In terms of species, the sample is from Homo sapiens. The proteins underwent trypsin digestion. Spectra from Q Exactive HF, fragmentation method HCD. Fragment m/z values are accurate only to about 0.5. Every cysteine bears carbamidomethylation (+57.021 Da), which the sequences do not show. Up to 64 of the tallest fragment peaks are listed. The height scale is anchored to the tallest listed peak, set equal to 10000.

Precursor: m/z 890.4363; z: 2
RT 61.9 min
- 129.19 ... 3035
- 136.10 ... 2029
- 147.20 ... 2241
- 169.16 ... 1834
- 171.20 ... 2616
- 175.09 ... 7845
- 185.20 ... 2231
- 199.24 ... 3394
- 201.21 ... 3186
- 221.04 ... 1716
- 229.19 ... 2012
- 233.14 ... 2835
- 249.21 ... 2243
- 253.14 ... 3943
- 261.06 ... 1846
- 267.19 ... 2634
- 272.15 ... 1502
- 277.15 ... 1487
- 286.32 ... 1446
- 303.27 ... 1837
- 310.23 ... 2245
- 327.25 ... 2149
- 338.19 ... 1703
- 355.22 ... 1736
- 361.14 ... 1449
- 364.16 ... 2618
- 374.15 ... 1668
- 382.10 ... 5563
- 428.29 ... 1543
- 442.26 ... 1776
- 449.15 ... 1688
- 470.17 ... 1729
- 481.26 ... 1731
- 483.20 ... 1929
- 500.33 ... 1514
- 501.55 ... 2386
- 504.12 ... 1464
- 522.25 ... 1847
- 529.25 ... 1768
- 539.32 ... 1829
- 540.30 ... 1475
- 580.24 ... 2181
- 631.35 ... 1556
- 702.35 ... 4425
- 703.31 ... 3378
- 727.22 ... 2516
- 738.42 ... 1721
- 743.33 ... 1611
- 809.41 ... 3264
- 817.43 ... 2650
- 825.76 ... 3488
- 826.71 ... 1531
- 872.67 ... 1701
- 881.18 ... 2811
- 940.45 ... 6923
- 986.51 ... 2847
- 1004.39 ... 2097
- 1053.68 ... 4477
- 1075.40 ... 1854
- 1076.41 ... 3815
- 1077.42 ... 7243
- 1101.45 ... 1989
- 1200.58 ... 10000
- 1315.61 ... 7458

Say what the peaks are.
175.09 y1 +R, 361.14 y3 +AD, 738.42 y6 +TYL, 809.41 y7 +A, 940.45 y8 +M, 1053.68 y9 +I, 1200.58 y10 +F, 1315.61 y11 +D, 199.24 b2 +VV, 580.24 b5 +EHD, 272.15 y2-H2O, 310.23 b3-H2O, 171.20 a2, 727.22 b6 or y12 2+, 136.10 imm. Y

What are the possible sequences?
VVEHDFIMATYLADR (0.99)

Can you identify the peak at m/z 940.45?
The signal at m/z 940.45 corresponds to y8, namely the last 8 residues (MATYLADR), charge 1+.

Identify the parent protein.
ATP-binding cassette sub-family E member 1 (ABCE1, P61221), residues 517 to 531.

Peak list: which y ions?
y1, y3, y6, y7, y8, y9, y10 and y11.

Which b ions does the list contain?
b2 and b5.